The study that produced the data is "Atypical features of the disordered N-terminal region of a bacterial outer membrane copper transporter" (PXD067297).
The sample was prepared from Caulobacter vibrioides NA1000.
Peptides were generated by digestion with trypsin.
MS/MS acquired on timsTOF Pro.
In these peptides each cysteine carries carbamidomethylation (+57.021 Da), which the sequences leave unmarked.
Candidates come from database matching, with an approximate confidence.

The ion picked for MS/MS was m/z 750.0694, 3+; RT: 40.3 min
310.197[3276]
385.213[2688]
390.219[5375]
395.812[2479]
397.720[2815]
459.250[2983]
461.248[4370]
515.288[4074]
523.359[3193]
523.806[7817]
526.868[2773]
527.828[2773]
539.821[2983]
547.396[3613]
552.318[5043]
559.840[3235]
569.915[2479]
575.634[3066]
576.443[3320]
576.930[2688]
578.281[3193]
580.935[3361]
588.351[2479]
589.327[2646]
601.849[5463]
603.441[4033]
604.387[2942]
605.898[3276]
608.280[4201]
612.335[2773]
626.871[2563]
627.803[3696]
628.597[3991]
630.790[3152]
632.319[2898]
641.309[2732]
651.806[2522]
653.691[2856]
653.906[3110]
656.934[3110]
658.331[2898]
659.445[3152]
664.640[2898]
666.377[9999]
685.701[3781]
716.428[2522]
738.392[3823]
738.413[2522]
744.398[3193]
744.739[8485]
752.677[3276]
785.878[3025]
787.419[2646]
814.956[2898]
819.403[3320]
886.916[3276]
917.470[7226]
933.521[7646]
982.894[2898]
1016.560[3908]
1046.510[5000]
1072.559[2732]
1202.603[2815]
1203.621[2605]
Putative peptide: QAAVRPNPVIGVEVEDLAGTGR - 90%
Mods: none | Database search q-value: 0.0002 | Source protein: Cobalt-zinc-cadmium resistance protein czcC (CCNA_02471, A0A0H3CAK6) | Location: 64-85 | Neutral mass: 2247.186 Da | Order not shown by the fragments: Q1-V9, V14-L17, A18-R22
Annotation: y5 = 461.25; y9 = 917.47; y10 = 1046.51; y12 = 1202.60; b9 = 933.52; b10^2 = 523.81; b11^2 = 552.32; b12^2 = 601.85; b13^2 = 666.38; y20-NH3^2 = 1016.56; b10-NH3^2 = 515.29; precursor-NH3^3 = 744.40